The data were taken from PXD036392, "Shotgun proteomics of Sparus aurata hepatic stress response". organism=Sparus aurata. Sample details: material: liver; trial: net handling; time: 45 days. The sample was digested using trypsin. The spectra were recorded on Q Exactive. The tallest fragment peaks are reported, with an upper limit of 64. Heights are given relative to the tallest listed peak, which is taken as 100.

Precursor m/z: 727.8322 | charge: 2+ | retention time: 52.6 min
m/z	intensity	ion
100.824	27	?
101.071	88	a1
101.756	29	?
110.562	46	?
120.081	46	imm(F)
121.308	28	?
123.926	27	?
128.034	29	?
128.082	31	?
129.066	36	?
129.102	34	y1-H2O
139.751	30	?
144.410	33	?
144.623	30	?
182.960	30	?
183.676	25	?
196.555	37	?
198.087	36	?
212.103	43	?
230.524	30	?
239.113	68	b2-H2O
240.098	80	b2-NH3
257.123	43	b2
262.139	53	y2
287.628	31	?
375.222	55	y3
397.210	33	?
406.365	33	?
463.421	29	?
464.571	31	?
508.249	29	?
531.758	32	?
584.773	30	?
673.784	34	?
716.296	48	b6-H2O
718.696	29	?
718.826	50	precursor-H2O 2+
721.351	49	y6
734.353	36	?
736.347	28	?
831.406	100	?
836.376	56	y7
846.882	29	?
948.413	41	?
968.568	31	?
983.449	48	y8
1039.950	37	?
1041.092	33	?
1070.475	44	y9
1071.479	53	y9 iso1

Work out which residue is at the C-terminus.
Lysine (K)

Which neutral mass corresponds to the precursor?
The expression (m/z − 1.00728) × 2 evaluates to 1453.650 Da.

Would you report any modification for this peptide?
Yes, modified as follows: carbamidomethylation on C8.

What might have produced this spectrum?
QQQSFDSC(+57.02)VLDK
Estimated probability: 99%

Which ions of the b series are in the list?
b2.